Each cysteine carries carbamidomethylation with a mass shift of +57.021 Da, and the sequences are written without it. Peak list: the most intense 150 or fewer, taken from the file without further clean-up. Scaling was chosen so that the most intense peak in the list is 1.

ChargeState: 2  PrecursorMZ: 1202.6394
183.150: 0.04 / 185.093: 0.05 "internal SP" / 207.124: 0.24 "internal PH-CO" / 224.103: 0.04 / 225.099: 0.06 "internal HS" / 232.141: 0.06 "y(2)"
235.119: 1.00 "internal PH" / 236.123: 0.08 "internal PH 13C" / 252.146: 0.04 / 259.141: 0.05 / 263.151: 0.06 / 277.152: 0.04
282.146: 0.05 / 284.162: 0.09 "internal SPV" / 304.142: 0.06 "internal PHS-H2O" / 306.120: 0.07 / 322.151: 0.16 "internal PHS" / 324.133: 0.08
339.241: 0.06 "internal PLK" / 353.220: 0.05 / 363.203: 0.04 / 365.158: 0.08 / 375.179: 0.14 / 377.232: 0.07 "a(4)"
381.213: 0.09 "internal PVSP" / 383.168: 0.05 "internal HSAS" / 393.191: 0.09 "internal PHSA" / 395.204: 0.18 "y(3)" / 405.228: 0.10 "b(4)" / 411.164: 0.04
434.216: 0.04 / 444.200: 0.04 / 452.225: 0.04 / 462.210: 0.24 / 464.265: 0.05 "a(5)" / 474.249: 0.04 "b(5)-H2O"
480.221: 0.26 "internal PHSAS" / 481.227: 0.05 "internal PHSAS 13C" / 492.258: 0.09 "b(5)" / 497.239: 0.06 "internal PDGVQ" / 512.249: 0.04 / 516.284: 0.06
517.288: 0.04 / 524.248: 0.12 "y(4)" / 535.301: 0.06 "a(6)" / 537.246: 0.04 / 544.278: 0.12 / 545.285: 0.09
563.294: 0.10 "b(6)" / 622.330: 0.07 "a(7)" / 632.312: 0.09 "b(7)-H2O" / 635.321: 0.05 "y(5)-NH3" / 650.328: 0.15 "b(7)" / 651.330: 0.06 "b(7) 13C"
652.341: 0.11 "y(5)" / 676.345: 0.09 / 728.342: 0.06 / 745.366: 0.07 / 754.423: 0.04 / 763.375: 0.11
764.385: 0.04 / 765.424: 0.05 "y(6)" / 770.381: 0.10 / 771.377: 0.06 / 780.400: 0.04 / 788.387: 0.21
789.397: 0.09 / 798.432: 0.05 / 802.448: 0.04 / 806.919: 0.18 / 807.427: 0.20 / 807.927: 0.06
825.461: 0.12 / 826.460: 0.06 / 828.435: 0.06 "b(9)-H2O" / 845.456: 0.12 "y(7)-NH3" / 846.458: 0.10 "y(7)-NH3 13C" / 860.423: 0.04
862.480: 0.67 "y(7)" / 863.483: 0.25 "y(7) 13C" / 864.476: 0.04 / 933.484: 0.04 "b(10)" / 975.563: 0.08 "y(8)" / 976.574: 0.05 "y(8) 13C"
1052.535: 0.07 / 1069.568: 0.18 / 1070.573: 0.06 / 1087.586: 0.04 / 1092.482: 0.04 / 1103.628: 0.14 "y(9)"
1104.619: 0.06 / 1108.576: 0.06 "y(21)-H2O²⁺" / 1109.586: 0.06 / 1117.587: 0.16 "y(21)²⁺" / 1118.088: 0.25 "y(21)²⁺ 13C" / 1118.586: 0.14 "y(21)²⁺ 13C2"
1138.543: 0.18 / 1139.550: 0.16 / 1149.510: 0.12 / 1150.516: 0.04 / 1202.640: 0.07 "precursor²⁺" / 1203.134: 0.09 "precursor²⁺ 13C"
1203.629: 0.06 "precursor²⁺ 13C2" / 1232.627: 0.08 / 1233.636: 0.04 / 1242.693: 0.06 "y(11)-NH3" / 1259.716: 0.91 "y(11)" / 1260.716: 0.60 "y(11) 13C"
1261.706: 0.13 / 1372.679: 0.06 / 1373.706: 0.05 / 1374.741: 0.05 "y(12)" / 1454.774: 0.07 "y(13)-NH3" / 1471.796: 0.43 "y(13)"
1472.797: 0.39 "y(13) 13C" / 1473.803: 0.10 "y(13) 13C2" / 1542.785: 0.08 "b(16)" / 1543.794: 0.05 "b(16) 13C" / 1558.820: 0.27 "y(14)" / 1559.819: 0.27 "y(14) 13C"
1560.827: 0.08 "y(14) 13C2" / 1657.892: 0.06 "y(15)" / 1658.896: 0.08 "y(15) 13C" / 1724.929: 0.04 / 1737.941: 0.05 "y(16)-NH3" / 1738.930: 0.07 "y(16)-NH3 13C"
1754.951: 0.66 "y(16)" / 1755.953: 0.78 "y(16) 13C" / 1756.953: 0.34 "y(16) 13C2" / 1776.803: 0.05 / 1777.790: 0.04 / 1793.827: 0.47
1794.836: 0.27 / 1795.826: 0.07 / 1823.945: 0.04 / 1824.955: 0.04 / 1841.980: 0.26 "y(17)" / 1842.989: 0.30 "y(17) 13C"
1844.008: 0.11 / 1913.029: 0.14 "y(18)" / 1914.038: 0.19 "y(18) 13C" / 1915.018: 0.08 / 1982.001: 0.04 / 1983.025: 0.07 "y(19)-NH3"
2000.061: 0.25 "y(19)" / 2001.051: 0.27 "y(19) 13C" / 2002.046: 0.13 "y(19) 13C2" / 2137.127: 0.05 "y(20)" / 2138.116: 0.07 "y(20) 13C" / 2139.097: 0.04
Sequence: GIPHSASPVSPDGVQIPLKEYGR
Match confidence: 0.99
Modifications: none; Chemical formula: C107H170N30O33; Calculated monoisotopic mass: 2403.2547 Da; Bonds covered: 19 of 22; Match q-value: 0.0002; Protein: Inactive rhomboid protein 2 (RHBDF2, Q6PJF5); Residues: 319-341; Protein's organism: Homo sapiens; Observed mass: 2403.264 Da; Order taken from the database: G1-I2, G13-V14, G22-R23

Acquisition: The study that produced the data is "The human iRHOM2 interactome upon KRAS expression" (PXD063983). Sample organism: Homo sapiens. The proteins had been digested by trypsin. The peptide ions were fragmented by HCD; the mass spectrometer was Q Exactive.